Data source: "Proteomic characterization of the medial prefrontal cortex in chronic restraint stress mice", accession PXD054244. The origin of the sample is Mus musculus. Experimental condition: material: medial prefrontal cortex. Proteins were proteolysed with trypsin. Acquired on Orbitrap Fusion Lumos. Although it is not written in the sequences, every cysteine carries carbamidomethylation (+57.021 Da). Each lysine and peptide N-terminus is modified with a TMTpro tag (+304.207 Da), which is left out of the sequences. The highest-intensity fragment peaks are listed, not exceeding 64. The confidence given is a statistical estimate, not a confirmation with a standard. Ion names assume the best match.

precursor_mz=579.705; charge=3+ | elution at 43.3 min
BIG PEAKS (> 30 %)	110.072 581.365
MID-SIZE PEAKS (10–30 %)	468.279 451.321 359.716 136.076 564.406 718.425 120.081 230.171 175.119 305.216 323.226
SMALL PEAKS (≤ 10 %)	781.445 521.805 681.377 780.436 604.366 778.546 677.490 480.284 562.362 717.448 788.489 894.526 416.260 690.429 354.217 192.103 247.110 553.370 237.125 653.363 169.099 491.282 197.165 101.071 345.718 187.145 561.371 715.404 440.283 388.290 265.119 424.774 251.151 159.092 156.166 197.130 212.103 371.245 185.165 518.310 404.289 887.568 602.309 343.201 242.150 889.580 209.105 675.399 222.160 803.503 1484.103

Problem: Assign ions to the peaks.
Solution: 451.321 y1 +K, 564.406 y2 +L, 677.490 y3 +L, 778.546 y4 +T, 468.279 b1 +Y, 581.365 b2 +I, 718.425 b3 +H, 359.716 b3++, 416.260 b4++ +L, 480.284 b5++ +Q, 889.580 y5-NH3, 521.805 b6-H2O++, 440.283 a1, 553.370 a2, 690.429 a3, 242.150 internal LQ, 251.151 internal IH, 343.201 internal LQT, 101.071 imm Q, 110.072 imm H, 136.076 imm Y, 305.216 cleaved tag

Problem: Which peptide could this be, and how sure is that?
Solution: YIHLQTLLK (0.99)